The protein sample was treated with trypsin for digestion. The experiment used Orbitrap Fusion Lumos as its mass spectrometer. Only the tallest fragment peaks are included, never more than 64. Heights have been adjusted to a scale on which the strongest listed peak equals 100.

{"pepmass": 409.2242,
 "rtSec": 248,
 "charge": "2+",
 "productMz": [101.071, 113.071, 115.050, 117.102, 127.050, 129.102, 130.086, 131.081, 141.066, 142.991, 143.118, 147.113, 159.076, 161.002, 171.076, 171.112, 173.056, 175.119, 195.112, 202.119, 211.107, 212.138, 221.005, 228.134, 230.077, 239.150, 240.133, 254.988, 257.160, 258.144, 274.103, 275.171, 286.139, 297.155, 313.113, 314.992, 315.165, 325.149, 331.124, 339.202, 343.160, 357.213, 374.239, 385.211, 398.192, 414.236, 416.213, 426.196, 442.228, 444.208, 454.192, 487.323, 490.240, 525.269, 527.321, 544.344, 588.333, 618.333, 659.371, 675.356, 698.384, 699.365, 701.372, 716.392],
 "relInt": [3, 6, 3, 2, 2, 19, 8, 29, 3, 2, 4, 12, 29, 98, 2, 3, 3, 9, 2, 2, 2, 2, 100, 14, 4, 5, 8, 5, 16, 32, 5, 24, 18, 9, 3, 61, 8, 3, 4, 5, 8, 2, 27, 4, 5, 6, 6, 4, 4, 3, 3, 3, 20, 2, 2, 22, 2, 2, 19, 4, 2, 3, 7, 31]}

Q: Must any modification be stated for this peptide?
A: Nope.

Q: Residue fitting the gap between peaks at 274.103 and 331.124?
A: The spacing comes out at 57.021. That corresponds to glycine (G), residue mass 57.021.

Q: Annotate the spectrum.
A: 101.071 [immonium Q], 129.102 [y1-H2O], 130.086 [y1-NH3], 131.081 [a2], 141.066 [b2-H2O], 147.113 [y1], 159.076 [b2], 230.077 [internal-GDG], 257.160 [y2-H2O], 258.144 [y2-NH3], 274.103 [b3], 275.171 [y2], 286.139 [internal-DGI], 313.113 [b4-H2O], 331.124 [b4], 343.160 [internal-GDGI], 357.213 [y3-NH3], 374.239 [y3], 416.213 [a5], 426.196 [b5-H2O], 444.208 [b5], 487.323 [y4], 525.269 [b6-H2O], 527.321 [y5-NH3], 544.344 [y5], 659.371 [y6], 698.384 [y7-H2O], 699.365 [y7-NH3], 716.392 [y7]

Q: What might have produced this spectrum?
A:
  TGDGIVQK 0.99

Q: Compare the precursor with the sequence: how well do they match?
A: The m/z should be 409.2243 in theory, so the error is -0.3 ppm.

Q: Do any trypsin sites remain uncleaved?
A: There are none.